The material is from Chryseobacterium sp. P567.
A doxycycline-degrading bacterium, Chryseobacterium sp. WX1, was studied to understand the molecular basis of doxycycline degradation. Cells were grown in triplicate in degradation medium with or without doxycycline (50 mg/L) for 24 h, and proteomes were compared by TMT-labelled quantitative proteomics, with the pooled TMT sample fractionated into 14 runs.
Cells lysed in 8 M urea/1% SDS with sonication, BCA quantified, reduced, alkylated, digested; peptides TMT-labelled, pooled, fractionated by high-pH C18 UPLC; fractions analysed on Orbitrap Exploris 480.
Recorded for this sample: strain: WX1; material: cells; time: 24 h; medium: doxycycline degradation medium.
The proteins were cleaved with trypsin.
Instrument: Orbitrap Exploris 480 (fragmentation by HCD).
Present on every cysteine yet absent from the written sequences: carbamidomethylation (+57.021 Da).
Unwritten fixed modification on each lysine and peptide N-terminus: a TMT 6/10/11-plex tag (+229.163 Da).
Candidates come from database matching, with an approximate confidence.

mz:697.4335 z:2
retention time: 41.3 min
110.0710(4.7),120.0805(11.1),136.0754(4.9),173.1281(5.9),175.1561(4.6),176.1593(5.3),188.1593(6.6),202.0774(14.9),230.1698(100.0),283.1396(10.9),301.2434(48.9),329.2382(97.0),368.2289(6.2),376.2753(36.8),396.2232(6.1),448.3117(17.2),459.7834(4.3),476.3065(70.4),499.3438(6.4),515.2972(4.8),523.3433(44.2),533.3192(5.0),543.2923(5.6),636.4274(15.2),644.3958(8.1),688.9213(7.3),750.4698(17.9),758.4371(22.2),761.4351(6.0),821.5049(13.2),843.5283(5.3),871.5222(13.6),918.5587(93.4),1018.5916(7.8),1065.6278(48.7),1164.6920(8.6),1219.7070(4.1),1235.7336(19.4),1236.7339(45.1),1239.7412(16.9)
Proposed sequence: VFPANIFK
Confidence: 99%
Other contenders: none in contention
Bonds covered: 7 of 7
Measured neutral mass: 1392.852 Da
Residues the ladder does not order: none
Ion assignments:
* 230.1698 = whole tag
* 329.2382 = b1
* 918.5587 = y6
* 476.3065 = b2
* 301.2434 = a1
* 1065.6278 = y7
* 523.3433 = y2
* 376.2753 = y1
* 758.4371 = b5
* 750.4698 = y4
* 448.3117 = a2
* 636.4274 = y3
* 871.5222 = b6
* 821.5049 = y5
* 120.0805 = immonium F
* 283.1396 = int(PAN)
* 644.3958 = b4
* 1018.5916 = b7
* 688.9213 = prec-NH3^2+
* 396.2232 = int(PANI)
* 543.2923 = int(PANIF)
* 843.5283 = a6
* 533.3192 = y7^2+
* 459.7834 = y6^2+